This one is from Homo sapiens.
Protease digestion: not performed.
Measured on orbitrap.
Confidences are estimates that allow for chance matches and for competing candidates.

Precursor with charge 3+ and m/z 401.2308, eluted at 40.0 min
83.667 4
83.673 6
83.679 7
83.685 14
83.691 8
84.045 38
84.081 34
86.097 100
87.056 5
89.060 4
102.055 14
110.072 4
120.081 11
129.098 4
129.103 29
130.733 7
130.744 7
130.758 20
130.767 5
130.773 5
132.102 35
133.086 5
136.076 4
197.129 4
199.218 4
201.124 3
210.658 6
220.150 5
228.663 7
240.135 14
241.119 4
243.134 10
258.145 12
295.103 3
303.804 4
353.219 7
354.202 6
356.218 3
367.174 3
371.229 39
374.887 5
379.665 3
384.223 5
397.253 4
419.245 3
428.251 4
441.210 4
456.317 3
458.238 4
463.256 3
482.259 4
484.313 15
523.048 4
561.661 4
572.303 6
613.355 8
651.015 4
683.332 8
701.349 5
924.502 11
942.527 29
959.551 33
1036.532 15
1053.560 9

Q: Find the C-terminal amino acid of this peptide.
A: Leucine or isoleucine, written L/I.

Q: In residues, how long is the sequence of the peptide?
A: A total of 10 residues.

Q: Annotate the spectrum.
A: y(1) +L = 132.102; b(2) +KE = 258.145; b(3) +L = 371.229; b(4) +I = 484.313; b(5) +E = 613.355; b(7)++ +KN = 428.251; b(8) +S = 942.527; y(2)-NH3 = 243.134; y(5)-NH3 = 572.303; y(6)-NH3 = 701.349; b(2)-H2O = 240.135; b(2)-NH3 = 241.119; b(3)-H2O = 353.219; b(3)-NH3 = 354.202; b(7)-H2O++ = 419.245; b(8)-NH3++ = 463.256; b(9)-NH3 = 1053.560; a(4) = 456.317; internal ELI = 356.218; internal KNSQ = 458.238; immonium E-H2O = 84.045; immonium K-NH3 = 84.081; immonium L/I = 86.097; immonium N = 87.056; immonium E = 102.055

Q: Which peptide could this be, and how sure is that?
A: KELIEKNSQL
Reliability: secure

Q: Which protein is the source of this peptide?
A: TSC22 domain family protein 1 (TSC22D1, Q15714), residues 1011 to 1020.